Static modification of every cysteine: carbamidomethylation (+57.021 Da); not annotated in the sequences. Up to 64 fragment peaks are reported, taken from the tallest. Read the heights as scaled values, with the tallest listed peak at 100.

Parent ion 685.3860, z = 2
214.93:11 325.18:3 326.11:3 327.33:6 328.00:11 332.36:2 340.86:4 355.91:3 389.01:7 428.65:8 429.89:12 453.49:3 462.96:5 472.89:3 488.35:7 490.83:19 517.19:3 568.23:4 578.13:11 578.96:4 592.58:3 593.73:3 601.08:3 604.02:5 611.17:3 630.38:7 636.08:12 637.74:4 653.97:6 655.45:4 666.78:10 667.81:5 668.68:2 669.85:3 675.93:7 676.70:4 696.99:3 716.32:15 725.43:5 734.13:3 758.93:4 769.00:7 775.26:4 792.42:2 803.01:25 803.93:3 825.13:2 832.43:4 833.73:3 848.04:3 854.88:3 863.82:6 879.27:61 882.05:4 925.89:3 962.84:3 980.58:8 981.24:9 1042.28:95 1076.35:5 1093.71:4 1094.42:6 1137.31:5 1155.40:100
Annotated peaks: 214.93 [b2]; 328.00 [b3]; 389.01 [y3]; 490.83 [b4]; 578.13 [y9 2+]; 601.08 [y5]; 636.08 [b5-H2O]; 716.32 [y6]; 879.27 [y7]; 981.24 [b8]; 1042.28 [y8]; 1076.35 [b9-H2O]; 1094.42 [b9]; 1155.40 [y9]
ID: TLLYYDLVLEK, probability 99%
Mods: none
Monoisotopic mass: 1368.7541 Da
Precursor error: +2.5 ppm
From protein: Uncharacterized protein (C8U37_107109, A0A2T5ILQ3)
Location: 4-14
Taxon: Trichococcus patagoniensis

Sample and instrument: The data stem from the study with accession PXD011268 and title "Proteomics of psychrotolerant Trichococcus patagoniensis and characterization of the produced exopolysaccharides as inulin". Source species: Trichococcus patagoniensis. Sample details: strain: DSM 18806T; material: cells; treatment: growth at 30 °C; extract: French press lysate, in-gel tryptic digest; fraction: gel slice c. The proteins underwent trypsin digestion. Acquired on LTQ Orbitrap with CID. Fragment masses are of low resolution, good to about 0.5 m/z.